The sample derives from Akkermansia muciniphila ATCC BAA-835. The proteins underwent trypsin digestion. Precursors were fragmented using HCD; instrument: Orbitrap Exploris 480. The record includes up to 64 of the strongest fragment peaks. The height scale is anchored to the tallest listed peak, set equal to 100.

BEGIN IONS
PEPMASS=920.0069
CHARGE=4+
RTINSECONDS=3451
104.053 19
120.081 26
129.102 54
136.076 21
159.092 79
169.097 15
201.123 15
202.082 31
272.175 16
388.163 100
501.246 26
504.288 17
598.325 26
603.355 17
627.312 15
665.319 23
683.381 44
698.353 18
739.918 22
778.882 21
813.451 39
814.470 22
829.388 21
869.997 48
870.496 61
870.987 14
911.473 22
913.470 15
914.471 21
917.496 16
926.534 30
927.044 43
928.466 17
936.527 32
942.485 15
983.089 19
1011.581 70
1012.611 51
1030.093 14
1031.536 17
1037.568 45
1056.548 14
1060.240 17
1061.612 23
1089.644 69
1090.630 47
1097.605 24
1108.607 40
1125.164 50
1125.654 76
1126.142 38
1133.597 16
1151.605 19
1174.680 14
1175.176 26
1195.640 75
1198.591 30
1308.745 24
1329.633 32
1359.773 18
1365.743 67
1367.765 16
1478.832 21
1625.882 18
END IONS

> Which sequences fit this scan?
- SNWITDNKPAAMVAGVGLLLFLGLSATGYIVNSKR	very high

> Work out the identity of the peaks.
immonium M = 104.05, immonium F = 120.08, immonium Y = 136.08, immonium W = 159.09, int PA = 169.10, int LS = 201.12, b2 = 202.08, b3 = 388.16, b4 = 501.25, y4 = 504.29, y11++ = 598.33, y5 = 603.36, b12++ = 665.32, y13++ = 683.38, y14++ = 739.92, b15++ = 778.88, y15++ = 813.45, y16++ = 870.00, y16++ iso1 = 870.50, b18++ = 913.47, y17++ = 926.53, y8 = 936.53, y18++ = 983.09, y19++ = 1011.58, y9 = 1037.57, y21++ = 1089.64, y10 = 1108.61, y22++ = 1125.16, y23++ = 1174.68, y23++ iso1 = 1175.18, y11 = 1195.64, b11 = 1198.59, y12 = 1308.75, b12 = 1329.63, y27++ = 1359.77, y13 = 1365.74, y14 = 1478.83, y15 = 1625.88